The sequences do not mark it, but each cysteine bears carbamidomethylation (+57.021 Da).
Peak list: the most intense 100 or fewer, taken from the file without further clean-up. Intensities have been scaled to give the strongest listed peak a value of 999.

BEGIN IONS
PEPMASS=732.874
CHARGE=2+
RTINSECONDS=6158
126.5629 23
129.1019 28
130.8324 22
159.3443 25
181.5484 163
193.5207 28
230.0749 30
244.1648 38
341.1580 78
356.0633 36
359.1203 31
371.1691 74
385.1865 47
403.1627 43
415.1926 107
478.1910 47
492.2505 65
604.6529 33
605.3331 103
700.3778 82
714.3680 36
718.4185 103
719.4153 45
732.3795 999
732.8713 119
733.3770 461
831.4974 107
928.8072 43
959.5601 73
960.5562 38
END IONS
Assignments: 244.1648 -> y2, 492.2505 -> y4, 605.3331 -> y5, 718.4185 -> y6, 831.4974 -> y7, 959.5601 -> y8, 359.1203 -> b4, 129.1019 -> y1-18, 732.8713 -> p^2+, 719.4153 -> y6 isotope, 960.5562 -> y8 isotope
Best match: ADDGFQLLLM[+15.9949]TPK (confidence 99%)
Mods: oxidation on M10
Chemical formula: C65H105N15O21S
Calculated monoisotopic mass: 1463.7330 Da
Backbone bonds with an ion: 7 of 12
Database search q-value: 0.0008
Order taken from the database: A1-G4, M10-T11, P12-K13

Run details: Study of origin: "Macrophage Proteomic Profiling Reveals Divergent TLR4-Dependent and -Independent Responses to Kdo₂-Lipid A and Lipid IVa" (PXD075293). The sample material stems from Mus musculus. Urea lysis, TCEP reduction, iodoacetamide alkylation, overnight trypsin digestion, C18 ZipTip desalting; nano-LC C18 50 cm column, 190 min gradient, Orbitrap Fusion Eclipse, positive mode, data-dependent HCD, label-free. Experimental condition: strain: immortalized bone-marrow-derived macrophages (iBMDM); material: cells; genotype: wild type; treatment: Pam3CSK4 priming then transfected Kdo2-lipid A (double stimulation); time: 6 h priming then 24 h transfection. The enzyme used for digestion was trypsin. How were the ions fragmented? By HCD.